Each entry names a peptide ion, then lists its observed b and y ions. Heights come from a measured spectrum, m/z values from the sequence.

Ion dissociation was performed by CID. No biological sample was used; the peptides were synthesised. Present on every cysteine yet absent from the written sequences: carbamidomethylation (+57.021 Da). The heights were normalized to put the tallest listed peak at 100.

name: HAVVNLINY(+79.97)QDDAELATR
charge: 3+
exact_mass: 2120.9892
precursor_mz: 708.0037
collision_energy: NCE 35
data:
  261.145: 1  # b5++
  276.167: 16  # y2
  308.172: 3  # b3
  317.687: 5  # b6++
  347.204: 23  # y3
  374.229: 9  # b7++
  407.240: 11  # b4
  431.251: 1  # b8++
  460.288: 38  # y4
  509.744: 4  # y9++
  521.283: 13  # b5
  552.766: 47  # b9++
  589.330: 21  # y5
  616.795: 5  # b10++
  631.258: 16  # y10++
  634.367: 40  # b6
  660.367: 14  # y6
  674.308: 15  # b11++
  688.280: 100  # y11++
  731.822: 10  # b12++
  744.822: 10  # y12++
  747.451: 80  # b7
  767.340: 27  # b13++
  775.394: 19  # y7
  801.364: 4  # y13++
  831.862: 49  # b14++
  858.385: 1  # y14++
  861.494: 20  # b8
  888.404: 19  # b15++
  890.421: 31  # y8
  907.920: 2  # y15++
  923.922: 44  # b16++
  957.454: 2  # y16++
  974.446: 15  # b17++
  1018.480: 14  # y9
  1104.524: 10  # b9
  1232.582: 2  # b10
  1261.510: 4  # y10
  1375.553: 7  # y11

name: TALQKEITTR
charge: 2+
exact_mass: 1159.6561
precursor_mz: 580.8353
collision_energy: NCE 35
data:
  173.092: 6  # b2
  175.119: 3  # y1
  276.167: 4  # y2
  286.176: 12  # b3
  374.222: 6  # y6++
  377.214: 26  # y3
  414.235: 10  # b4
  438.251: 8  # y7++
  443.256: 1  # b8++
  490.298: 34  # y4
  494.793: 100  # y8++
  530.311: 24  # y9++
  542.330: 5  # b5
  619.341: 80  # y5
  671.372: 12  # b6
  747.436: 88  # y6
  784.456: 9  # b7
  875.495: 45  # y7
  885.504: 3  # b8
  986.552: 2  # b9
  988.579: 14  # y8

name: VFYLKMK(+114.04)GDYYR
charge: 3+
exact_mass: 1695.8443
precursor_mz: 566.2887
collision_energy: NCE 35
data:
  247.144: 12  # b2
  410.207: 3  # b3
  458.220: 2  # y6++
  501.246: 3  # y3
  512.786: 6  # b7++
  523.292: 5  # b4
  541.297: 1  # b8++
  587.787: 11  # y8++
  598.810: 1  # b9++
  644.329: 19  # y9++
  673.294: 5  # y5
  725.861: 100  # y10++
  799.395: 19  # y11++

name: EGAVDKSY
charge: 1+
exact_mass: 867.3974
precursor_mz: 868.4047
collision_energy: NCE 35
data:
  258.108: 3  # b3
  357.177: 11  # b4
  397.208: 27  # y3
  472.204: 22  # b5
  512.235: 26  # y4
  600.299: 37  # b6
  611.304: 10  # y5
  682.341: 7  # y6
  687.331: 100  # b7
  739.362: 33  # y7

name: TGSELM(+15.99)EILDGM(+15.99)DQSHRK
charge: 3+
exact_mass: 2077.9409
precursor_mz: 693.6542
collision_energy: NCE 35
data:
  246.108: 5  # b3
  264.156: 1  # y4++
  303.214: 2  # y2
  328.185: 8  # y5++
  375.151: 7  # b4
  385.699: 2  # y6++
  440.273: 4  # y3
  459.217: 3  # y7++
  487.727: 36  # y8++
  488.235: 31  # b5
  527.305: 4  # y4
  545.241: 25  # y9++
  601.783: 27  # y10++
  635.271: 93  # b6
  655.363: 11  # y5
  658.325: 45  # y11++
  722.846: 38  # y12++
  764.313: 26  # b7
  770.390: 5  # y6
  796.364: 100  # y13++
  852.906: 85  # y14++
  877.397: 6  # b8
  888.874: 5  # b16++
  917.426: 61  # y7
  960.943: 73  # y16++
  966.925: 2  # b17++
  974.447: 12  # y8
  989.454: 22  # y17++
  990.481: 16  # b9
  1089.474: 9  # y9
  1105.508: 9  # b10
  1162.530: 1  # b11
  1202.558: 1  # y10
  1424.592: 2  # b13

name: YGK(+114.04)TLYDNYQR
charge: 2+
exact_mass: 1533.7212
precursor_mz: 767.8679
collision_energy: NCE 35
data:
  303.178: 7  # y2
  463.230: 63  # b3
  466.241: 13  # y3
  564.278: 29  # b4
  580.284: 54  # y4
  616.783: 2  # b9++
  657.826: 51  # y9++
  677.362: 58  # b5
  686.336: 15  # y10++
  695.311: 66  # y5
  840.425: 36  # b6
  858.374: 99  # y6
  955.452: 27  # b7
  971.458: 59  # y7
  1069.495: 7  # b8
  1072.506: 100  # y8
  1232.558: 9  # b9
  1360.617: 11  # b10

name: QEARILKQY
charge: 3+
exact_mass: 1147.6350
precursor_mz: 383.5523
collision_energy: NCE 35
data:
  182.081: 50  # y1
  410.756: 50  # y6++
  438.235: 100  # y3
  446.274: 100  # y7++
  484.288: 50  # b8++
  510.795: 25  # y8++
  551.319: 25  # y4

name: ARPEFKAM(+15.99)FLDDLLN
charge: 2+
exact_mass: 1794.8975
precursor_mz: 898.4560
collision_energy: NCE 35
data:
  454.241: 18  # b4
  474.256: 4  # y4
  547.776: 2  # b9++
  601.309: 20  # b5
  604.318: 11  # b10++
  661.832: 40  # b11++
  702.367: 7  # y6
  719.345: 62  # b12++
  729.404: 29  # b6
  775.887: 84  # b13++
  784.887: 2  # y13++
  800.441: 71  # b7
  832.429: 100  # b14++
  849.435: 9  # y7
  862.937: 7  # y14++
  947.477: 18  # b8
  996.471: 4  # y8
  1067.508: 4  # y9
  1094.545: 16  # b9
  1195.603: 4  # y10
  1207.629: 24  # b10
  1322.656: 24  # b11
  1342.671: 7  # y11
  1437.683: 24  # b12
  1550.767: 4  # b13
  1568.766: 11  # y13

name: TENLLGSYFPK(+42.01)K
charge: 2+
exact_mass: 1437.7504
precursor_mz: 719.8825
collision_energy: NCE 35
data:
  231.098: 3  # b2
  317.218: 3  # y2
  345.140: 7  # b3
  414.271: 60  # y3
  458.225: 14  # b4
  561.340: 31  # y4
  571.309: 24  # b5
  604.837: 5  # y10++
  628.330: 4  # b6
  724.403: 1  # y5
  811.435: 18  # y6
  868.456: 100  # y7
  878.425: 8  # b8
  981.540: 37  # y8
  1025.494: 28  # b9
  1094.625: 5  # y9
  1208.667: 9  # y10
  1292.652: 20  # b11

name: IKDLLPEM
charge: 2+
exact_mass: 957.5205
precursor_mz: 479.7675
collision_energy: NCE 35
data:
  150.058: 7  # y1
  242.186: 5  # b2
  279.101: 86  # y2
  340.721: 3  # b6++
  357.213: 2  # b3
  376.154: 100  # y3
  405.242: 9  # b7++
  423.225: 11  # y7++
  470.297: 67  # b4
  489.238: 12  # y4
  583.381: 88  # b5
  602.322: 2  # y5
  680.434: 9  # b6
  717.349: 4  # y6
  809.477: 19  # b7
  845.444: 3  # y7

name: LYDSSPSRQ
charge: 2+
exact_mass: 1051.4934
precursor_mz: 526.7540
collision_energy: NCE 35
data:
  244.135: 2  # y4++
  277.155: 30  # b2
  303.178: 2  # y2
  390.210: 3  # y3
  392.182: 27  # b3
  453.719: 4  # b8++
  470.212: 5  # y8++
  479.214: 13  # b4
  487.262: 98  # y4
  566.246: 27  # b5
  574.294: 27  # y5
  661.326: 32  # y6
  663.298: 1  # b6
  776.353: 100  # y7
  906.432: 14  # b8
  939.417: 4  # y8

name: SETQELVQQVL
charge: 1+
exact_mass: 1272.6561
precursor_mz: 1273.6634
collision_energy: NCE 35
data:
  487.287: 1  # y4
  575.231: 2  # b5
  586.356: 1  # y5
  688.315: 4  # b6
  699.440: 2  # y6
  787.383: 16  # b7
  828.483: 1  # y7
  915.442: 10  # b8
  956.541: 1  # y8
  1043.500: 27  # b9
  1057.589: 1  # y9
  1142.569: 100  # b10

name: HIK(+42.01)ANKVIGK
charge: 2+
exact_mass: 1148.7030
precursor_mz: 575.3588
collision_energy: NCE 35
data:
  204.134: 18  # y2
  251.150: 37  # b2
  317.218: 32  # y3
  329.716: 2  # y6++
  365.235: 1  # y7++
  367.719: 3  # b6++
  416.287: 41  # y4
  417.253: 29  # b7++
  421.256: 11  # b3
  450.287: 6  # y8++
  473.795: 26  # b8++
  492.293: 12  # b4
  502.306: 10  # b9++
  506.829: 48  # y9++
  544.382: 25  # y5
  606.336: 7  # b5
  658.425: 9  # y6
  729.462: 28  # y7
  734.431: 22  # b6
  833.499: 20  # b7
  899.567: 100  # y8
  946.583: 54  # b8
  1003.605: 16  # b9
  1012.651: 15  # y9